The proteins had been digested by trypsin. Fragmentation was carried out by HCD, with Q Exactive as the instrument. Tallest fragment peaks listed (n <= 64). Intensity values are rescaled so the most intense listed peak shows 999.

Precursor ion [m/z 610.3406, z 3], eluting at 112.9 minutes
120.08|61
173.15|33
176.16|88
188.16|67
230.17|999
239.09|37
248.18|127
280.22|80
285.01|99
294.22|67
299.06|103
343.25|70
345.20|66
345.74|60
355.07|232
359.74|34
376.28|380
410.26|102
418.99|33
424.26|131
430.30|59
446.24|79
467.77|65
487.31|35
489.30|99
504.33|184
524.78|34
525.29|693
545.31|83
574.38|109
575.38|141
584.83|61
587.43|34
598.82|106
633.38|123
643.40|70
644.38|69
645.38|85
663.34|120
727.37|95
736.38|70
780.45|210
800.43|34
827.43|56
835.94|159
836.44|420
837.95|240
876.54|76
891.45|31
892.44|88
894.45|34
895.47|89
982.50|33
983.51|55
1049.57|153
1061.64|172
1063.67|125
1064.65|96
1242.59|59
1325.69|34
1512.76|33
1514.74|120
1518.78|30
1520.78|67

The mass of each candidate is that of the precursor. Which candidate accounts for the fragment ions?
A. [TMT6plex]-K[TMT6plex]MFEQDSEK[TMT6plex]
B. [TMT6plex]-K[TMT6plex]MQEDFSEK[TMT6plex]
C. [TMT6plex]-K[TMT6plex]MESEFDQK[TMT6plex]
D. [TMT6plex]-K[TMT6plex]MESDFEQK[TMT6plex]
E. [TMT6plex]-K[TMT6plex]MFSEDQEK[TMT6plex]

D.

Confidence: 99%
Explained peaks: y(1) at 376.28, y(2) at 504.33, y(3) at 633.38, y(4) at 780.45, y(5) at 895.47, y(6) at 982.50, y(8) at 1242.59, b(1) at 587.43, b(1) 2+ at 294.22, b(2) 2+ at 359.74, b(3) 2+ at 424.26, b(4) 2+ at 467.77, b(5) at 1049.57, b(5) 2+ at 525.29, b(6) 2+ at 598.82, b(7) at 1325.69, b(7) 2+ at 663.34, b(8) 2+ at 727.37, y(2)-NH3 at 487.31, imm F at 120.08, intact tag at 230.17